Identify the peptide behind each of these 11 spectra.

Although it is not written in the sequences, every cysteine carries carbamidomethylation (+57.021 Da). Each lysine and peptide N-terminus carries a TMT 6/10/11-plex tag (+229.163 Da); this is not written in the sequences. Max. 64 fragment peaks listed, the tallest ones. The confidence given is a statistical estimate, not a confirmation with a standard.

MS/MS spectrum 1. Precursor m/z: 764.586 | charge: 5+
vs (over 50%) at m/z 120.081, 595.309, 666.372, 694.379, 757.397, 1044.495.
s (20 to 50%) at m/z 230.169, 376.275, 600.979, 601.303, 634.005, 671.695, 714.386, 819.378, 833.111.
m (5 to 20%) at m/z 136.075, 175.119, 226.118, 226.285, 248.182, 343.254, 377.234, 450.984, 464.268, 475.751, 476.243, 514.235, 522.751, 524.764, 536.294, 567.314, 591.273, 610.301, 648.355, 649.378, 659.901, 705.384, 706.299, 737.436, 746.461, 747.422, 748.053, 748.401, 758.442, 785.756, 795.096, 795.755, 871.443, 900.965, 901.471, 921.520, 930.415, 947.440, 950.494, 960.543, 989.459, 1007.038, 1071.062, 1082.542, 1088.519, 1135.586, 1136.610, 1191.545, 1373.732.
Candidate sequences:
  RQEEFEHKEEVLQELNMFPQLDDEATR [99%]
Intensity explained: 53%
Cleavages seen: 16 of 26
Protein: Guanine nucleotide-binding protein-like 3-like protein (GNL3L, Q9NVN8)
Neutral mass: 3817.894 Da
Peak assignments: 120.081 -> imm F | 175.119 -> y1 | 226.118 -> internal PQ | 230.169 -> intact tag | 476.243 -> y4 | 514.235 -> y9-NH3++ | 522.751 -> y9++ | 524.764 -> b6++ | 591.273 -> y5 | 600.979 -> b10+++ | 634.005 -> b11+++ | 671.695 -> b12+++ | 706.299 -> y6 | 714.386 -> b13+++ | 757.397 -> b14+++ | 795.096 -> b15+++ | 819.378 -> y7 | 833.111 -> b16+++ | 900.965 -> b10++ | 901.471 -> b5-H2O | 930.415 -> y8-NH3 | 947.440 -> y8 | 950.494 -> b11++ | 1007.038 -> b12++ | 1044.495 -> y9 | 1071.062 -> b13++ | 1135.586 -> b14++ | 1191.545 -> y10

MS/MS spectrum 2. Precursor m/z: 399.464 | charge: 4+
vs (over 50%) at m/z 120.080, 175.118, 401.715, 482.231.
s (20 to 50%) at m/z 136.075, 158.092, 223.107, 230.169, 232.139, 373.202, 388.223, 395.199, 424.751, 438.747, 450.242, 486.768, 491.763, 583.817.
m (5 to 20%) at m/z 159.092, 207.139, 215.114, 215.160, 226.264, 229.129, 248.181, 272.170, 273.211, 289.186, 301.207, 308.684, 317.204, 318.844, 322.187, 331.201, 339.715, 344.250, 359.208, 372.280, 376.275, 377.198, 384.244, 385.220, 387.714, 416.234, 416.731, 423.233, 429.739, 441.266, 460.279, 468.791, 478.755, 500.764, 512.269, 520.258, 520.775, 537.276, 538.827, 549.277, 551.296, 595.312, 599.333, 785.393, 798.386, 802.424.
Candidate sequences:
  RTEEGPTLSYGR [99%]
Intensity explained: 44%
Cleavages seen: 9 of 11
Protein: Matrin-3 (MATR3, P43243)
Neutral mass: 1593.827 Da
Peak assignments: 136.075 -> imm Y | 158.092 -> y1-NH3 | 175.118 -> y1 | 215.114 -> y2-NH3 | 230.169 -> intact tag | 232.139 -> y2 | 308.684 -> b3++ | 373.202 -> b4++ | 395.199 -> y3 | 401.715 -> b5++ | 450.242 -> b6++ | 482.231 -> y4 | 491.763 -> b7-H2O++ | 500.764 -> b7++ | 595.312 -> y5 | 599.333 -> b3-NH3 | 785.393 -> b5-NH3 | 802.424 -> b5

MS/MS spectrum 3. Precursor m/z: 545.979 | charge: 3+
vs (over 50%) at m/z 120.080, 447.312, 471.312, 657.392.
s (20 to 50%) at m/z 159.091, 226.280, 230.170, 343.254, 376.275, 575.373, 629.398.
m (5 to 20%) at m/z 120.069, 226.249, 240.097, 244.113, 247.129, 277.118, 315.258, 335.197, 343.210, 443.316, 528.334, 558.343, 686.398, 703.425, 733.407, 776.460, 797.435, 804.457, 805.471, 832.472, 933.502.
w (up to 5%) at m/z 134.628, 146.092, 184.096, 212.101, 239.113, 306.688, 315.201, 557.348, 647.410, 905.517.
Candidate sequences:
  LQWFEQQAK [99%]
Intensity explained: 78%
Cleavages seen: 8 of 8
Protein: Cytoplasmic 60S subunit biogenesis factor ZNF622 (ZNF622, Q969S3)
Neutral mass: 1634.915 Da
Peak assignments: 120.080 -> imm F | 159.091 -> imm W | 230.170 -> intact tag | 277.118 -> internal FE | 315.258 -> a1 | 343.254 -> b1 | 376.275 -> y1 | 443.316 -> a2 | 447.312 -> y2 | 471.312 -> b2 | 558.343 -> y3-NH3 | 575.373 -> y3 | 629.398 -> a3 | 657.392 -> b3 | 686.398 -> y4-NH3 | 703.425 -> y4 | 776.460 -> a4 | 804.457 -> b4 | 832.472 -> y5 | 933.502 -> b5

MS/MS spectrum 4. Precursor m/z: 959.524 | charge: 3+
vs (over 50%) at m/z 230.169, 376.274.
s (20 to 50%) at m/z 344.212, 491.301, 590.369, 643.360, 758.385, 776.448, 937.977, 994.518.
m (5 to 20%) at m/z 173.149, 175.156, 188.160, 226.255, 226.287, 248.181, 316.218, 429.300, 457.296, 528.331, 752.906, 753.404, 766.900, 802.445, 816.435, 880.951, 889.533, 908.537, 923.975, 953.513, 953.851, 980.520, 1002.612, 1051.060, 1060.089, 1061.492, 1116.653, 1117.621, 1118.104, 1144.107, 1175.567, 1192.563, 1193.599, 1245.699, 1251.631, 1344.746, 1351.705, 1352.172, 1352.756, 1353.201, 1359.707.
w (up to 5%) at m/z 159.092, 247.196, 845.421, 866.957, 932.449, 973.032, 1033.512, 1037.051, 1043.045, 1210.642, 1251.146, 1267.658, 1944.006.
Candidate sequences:
  NLADDSSENKVENLLWVDK [99%]
Intensity explained: 75%
Cleavages seen: 17 of 18
Protein: Replication factor C subunit 1 (RFC1, P35251)
Neutral mass: 2875.550 Da
Peak assignments: 159.092 -> imm W | 230.169 -> intact tag | 316.218 -> a1 | 344.212 -> b1 | 376.274 -> y1 | 429.300 -> a2 | 457.296 -> b2 | 491.301 -> y2 | 528.331 -> b3 | 590.369 -> y3 | 643.360 -> b4 | 758.385 -> b5 | 766.900 -> b10++ | 776.448 -> y4 | 816.435 -> b11++ | 845.421 -> b6 | 880.951 -> b12++ | 889.533 -> y5 | 908.537 -> y11++ | 932.449 -> b7 | 937.977 -> b13++ | 953.513 -> precursor-H2O+++ | 953.851 -> precursor-NH3+++ | 994.518 -> b14++ | 1002.612 -> y6 | 1051.060 -> b15++ | 1060.089 -> y14++ | 1061.492 -> b8 | 1116.653 -> y7 | 1144.107 -> b16++ | 1210.642 -> y17++ | 1245.699 -> y8 | 1251.146 -> b18++

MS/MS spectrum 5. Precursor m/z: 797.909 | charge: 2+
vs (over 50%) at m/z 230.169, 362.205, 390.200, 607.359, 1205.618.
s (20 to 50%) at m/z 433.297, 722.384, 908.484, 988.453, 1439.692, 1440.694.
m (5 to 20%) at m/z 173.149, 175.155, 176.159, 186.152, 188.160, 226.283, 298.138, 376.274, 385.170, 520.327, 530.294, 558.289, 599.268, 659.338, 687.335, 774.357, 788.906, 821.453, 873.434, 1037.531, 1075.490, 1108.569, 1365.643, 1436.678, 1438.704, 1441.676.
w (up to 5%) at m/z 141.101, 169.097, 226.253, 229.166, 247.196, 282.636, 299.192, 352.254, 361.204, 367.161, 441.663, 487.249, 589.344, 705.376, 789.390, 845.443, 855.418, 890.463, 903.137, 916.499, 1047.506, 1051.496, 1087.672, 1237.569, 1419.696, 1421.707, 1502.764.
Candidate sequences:
  CPAESVDSSGK [99%]
Intensity explained: 75%
Cleavages seen: 10 of 10
Protein: Ankycorbin (RAI14, Q9P0K7)
Neutral mass: 1593.803 Da
Peak assignments: 141.101 -> internal PA-CO | 169.097 -> internal PA | 230.169 -> intact tag | 298.138 -> internal PAE | 362.205 -> a1 | 376.274 -> y1 | 385.170 -> internal PAES | 390.200 -> b1 | 433.297 -> y2 | 487.249 -> b2 | 520.327 -> y3 | 530.294 -> a3 | 558.289 -> b3 | 589.344 -> y4-H2O | 599.268 -> internal PAESVD | 607.359 -> y4 | 659.338 -> a4 | 687.335 -> b4 | 722.384 -> y5 | 774.357 -> b5 | 788.906 -> precursor-H2O++ | 789.390 -> precursor-NH3++ | 821.453 -> y6 | 855.418 -> b6-H2O | 873.434 -> b6 | 908.484 -> y7 | 988.453 -> b7 | 1037.531 -> y8 | 1075.490 -> b8 | 1108.569 -> y9 | 1205.618 -> y10

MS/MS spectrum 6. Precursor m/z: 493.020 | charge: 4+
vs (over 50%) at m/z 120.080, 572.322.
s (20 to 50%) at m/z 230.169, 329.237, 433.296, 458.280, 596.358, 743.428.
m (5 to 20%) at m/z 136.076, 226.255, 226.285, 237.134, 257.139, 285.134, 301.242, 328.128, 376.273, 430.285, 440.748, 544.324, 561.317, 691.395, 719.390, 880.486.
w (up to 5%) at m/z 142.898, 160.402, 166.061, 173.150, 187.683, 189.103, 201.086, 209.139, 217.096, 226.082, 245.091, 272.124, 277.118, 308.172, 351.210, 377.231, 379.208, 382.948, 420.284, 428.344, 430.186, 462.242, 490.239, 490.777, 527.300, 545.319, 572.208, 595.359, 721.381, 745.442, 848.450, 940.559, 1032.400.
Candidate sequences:
  VENFEAAVHFYGK [99%]
Intensity explained: 85%
Cleavages seen: 10 of 12
Protein: Small glutamine-rich tetratricopeptide repeat-containing protein alpha (SGTA, O43765)
Neutral mass: 1968.051 Da
Peak assignments: 120.080 -> imm F | 136.076 -> imm Y | 201.086 -> internal EA | 209.139 -> internal VH-CO | 230.169 -> intact tag | 237.134 -> internal VH | 257.139 -> internal HF-CO | 272.124 -> internal EAA | 277.118 -> internal FE | 285.134 -> internal HF | 301.242 -> a1 | 308.172 -> internal AVH | 329.237 -> b1 | 376.273 -> y1 | 379.208 -> internal AAVH | 430.285 -> a2 | 433.296 -> y2 | 440.748 -> y5++ | 458.280 -> b2 | 544.324 -> a3 | 561.317 -> y8++ | 572.322 -> b3 | 596.358 -> y3 | 691.395 -> a4 | 719.390 -> b4 | 743.428 -> y4 | 880.486 -> y5

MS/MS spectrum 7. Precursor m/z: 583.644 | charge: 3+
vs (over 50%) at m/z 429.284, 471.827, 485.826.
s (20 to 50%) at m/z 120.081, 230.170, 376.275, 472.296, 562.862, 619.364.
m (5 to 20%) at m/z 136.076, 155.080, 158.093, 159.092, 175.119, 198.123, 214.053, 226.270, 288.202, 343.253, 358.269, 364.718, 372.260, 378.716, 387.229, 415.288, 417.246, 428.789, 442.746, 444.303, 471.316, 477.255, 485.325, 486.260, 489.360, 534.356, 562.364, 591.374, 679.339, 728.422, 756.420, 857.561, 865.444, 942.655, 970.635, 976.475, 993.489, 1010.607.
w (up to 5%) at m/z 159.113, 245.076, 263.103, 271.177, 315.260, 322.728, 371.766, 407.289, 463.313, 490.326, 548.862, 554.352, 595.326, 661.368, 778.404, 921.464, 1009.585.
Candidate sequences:
  LEFHQSVFDELR [99%]
Intensity explained: 37%
Cleavages seen: 10 of 11
Protein: Negative elongation factor B (NELFB, Q8WX92)
Neutral mass: 1747.910 Da
Peak assignments: 120.081 -> imm F | 158.093 -> y1-NH3 | 175.119 -> y1 | 230.170 -> intact tag | 271.177 -> y2-NH3 | 288.202 -> y2 | 315.260 -> a1 | 343.253 -> b1 | 378.716 -> b4++ | 417.246 -> y3 | 442.746 -> b5++ | 444.303 -> a2 | 472.296 -> b2 | 477.255 -> b6-H2O++ | 486.260 -> b6++ | 591.374 -> a3 | 619.364 -> b3 | 679.339 -> y5 | 756.420 -> b4 | 778.404 -> y6 | 865.444 -> y7 | 976.475 -> y8-NH3 | 993.489 -> y8

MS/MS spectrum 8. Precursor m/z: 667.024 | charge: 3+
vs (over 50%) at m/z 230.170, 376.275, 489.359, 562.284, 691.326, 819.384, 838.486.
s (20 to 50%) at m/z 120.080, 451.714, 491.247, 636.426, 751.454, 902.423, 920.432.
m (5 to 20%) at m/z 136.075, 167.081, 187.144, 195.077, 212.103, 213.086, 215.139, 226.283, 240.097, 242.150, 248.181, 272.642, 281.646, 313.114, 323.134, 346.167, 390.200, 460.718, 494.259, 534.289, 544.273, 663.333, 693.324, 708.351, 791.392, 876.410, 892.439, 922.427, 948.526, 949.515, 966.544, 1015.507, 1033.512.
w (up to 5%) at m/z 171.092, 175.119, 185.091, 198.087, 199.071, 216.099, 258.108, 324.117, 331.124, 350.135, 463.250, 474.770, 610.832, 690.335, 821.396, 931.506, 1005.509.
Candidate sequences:
  CTAEQTLQSDFLK [99%]
Intensity explained: 81%
Cleavages seen: 12 of 12
Protein: Cyclin-dependent kinase 12 (CDK12, Q9NYV4)
Neutral mass: 1998.050 Da
Peak assignments: 120.080 -> imm F | 187.144 -> internal TL-CO | 198.087 -> internal QS-H2O | 215.139 -> internal TL | 216.099 -> internal QS | 230.170 -> intact tag | 240.097 -> internal EQ-H2O | 242.150 -> internal LQ | 258.108 -> internal EQ | 313.114 -> internal QSD-H2O | 331.124 -> internal QSD | 350.135 -> internal SDF | 376.275 -> y1 | 390.200 -> b1 | 463.250 -> a2 | 474.770 -> y6-H2O++ | 489.359 -> y2 | 491.247 -> b2 | 534.289 -> a3 | 544.273 -> b3-H2O | 562.284 -> b3 | 636.426 -> y3 | 663.333 -> a4 | 691.326 -> b4 | 751.454 -> y4 | 791.392 -> a5 | 819.384 -> b5 | 838.486 -> y5 | 892.439 -> a6 | 902.423 -> b6-H2O | 920.432 -> b6 | 948.526 -> y6-H2O | 949.515 -> y6-NH3 | 966.544 -> y6 | 1015.507 -> b7-H2O | 1033.512 -> b7

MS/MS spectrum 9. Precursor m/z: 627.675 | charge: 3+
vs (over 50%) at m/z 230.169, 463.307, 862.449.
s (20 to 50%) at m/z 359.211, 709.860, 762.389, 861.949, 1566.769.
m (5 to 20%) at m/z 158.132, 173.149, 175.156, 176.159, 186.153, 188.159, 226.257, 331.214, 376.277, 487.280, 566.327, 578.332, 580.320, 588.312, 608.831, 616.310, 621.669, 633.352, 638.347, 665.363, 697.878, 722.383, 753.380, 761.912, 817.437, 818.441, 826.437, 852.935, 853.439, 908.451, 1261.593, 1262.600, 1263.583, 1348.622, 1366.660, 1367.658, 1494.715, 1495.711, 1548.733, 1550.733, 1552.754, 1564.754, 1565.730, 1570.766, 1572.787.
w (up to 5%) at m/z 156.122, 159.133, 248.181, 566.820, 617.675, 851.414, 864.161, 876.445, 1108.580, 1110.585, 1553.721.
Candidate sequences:
  EQEKGEGSDSK [99%]
Intensity explained: 44%
Cleavages seen: 9 of 10
Protein: La-related protein 1 (LARP1, Q6PKG0)
Neutral mass: 1880.003 Da
Peak assignments: 230.169 -> intact tag | 331.214 -> a1 | 359.211 -> b1 | 376.277 -> y1 | 463.307 -> y2 | 578.332 -> y3 | 580.320 -> b6++ | 588.312 -> a3 | 608.831 -> b7++ | 616.310 -> b3 | 621.669 -> precursor-H2O+++ | 633.352 -> y8++ | 665.363 -> y4 | 697.878 -> y9++ | 709.860 -> b9++ | 722.383 -> y5 | 753.380 -> b10++ | 761.912 -> y10++ | 908.451 -> y7

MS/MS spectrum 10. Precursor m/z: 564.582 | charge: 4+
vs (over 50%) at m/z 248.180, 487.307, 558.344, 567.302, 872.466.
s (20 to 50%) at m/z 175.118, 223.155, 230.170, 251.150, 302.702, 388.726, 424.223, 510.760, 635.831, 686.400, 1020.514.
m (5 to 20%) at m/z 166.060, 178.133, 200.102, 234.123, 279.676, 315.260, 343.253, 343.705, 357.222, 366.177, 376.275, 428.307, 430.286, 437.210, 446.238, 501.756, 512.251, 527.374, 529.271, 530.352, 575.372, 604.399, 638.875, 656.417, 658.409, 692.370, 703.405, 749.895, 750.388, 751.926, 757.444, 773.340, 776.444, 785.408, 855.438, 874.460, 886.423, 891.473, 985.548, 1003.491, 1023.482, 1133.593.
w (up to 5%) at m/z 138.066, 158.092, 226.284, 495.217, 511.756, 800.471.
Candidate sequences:
  VVVEPPEGEEKVEK [90%]
Intensity explained: 13%
Cleavages seen: 7 of 13
Protein: Chromodomain-helicase-DNA-binding protein 4 (CHD4, Q14839)
Neutral mass: 2254.299 Da
Peak assignments: 230.170 -> intact tag | 376.275 -> y1 | 428.307 -> b2 | 487.307 -> y2-H2O | 527.374 -> b3 | 638.875 -> y7++ | 656.417 -> b4 | 703.405 -> y8++ | 751.926 -> y9++

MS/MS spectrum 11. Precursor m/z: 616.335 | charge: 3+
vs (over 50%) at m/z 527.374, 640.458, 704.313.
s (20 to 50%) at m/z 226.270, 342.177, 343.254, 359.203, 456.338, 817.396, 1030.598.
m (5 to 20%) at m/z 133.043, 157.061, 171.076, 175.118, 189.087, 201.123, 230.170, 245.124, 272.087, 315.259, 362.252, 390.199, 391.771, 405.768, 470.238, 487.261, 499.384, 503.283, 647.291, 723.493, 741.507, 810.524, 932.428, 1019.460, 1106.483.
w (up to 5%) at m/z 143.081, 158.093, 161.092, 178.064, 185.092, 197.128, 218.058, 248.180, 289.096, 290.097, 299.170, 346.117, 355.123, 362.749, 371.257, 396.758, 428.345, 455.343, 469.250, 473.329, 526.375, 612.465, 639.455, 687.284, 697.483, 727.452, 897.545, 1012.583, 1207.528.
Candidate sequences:
  LLALTSSDLGCQPSR [99%]
Intensity explained: 84%
Cleavages seen: 13 of 14
Protein: Transmembrane protein 192 (TMEM192, Q8IY95)
Neutral mass: 1845.983 Da
Peak assignments: 133.043 -> imm C(cam) | 158.093 -> y1-NH3 | 161.092 -> internal TS-CO | 171.076 -> internal TS-H2O | 175.118 -> y1 | 185.092 -> internal PS | 189.087 -> internal TS | 218.058 -> internal GC | 230.170 -> intact tag | 245.124 -> y2-NH3 | 272.087 -> internal SSD-H2O | 289.096 -> internal CQ | 290.097 -> internal SSD | 315.259 -> a1 | 342.177 -> y3-NH3 | 343.254 -> b1 | 346.117 -> internal GCQ | 359.203 -> y3 | 428.345 -> a2 | 456.338 -> b2 | 469.250 -> y4-H2O | 470.238 -> y4-NH3 | 487.261 -> y4 | 499.384 -> a3 | 527.374 -> b3 | 612.465 -> a4 | 640.458 -> b4 | 647.291 -> y5 | 687.284 -> y6-NH3 | 704.313 -> y6 | 723.493 -> b5-H2O | 741.507 -> b5 | 810.524 -> b6-H2O | 817.396 -> y7 | 932.428 -> y8 | 1012.583 -> b8-H2O | 1019.460 -> y9 | 1030.598 -> b8 | 1106.483 -> y10 | 1207.528 -> y11

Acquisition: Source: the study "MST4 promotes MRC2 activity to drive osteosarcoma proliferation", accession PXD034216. The specimen is from Homo sapiens. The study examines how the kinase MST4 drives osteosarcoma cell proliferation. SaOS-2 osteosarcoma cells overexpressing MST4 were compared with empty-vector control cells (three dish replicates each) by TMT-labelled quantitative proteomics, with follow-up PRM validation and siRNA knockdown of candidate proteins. The sample: strain: SaOS-2; material: osteosarcoma cells; tmt mix: MST4 overexpression and empty vector control, three replicates each. Digestion was done with trypsin. The peptide ions were fragmented by HCD; the mass spectrometer was Orbitrap Fusion.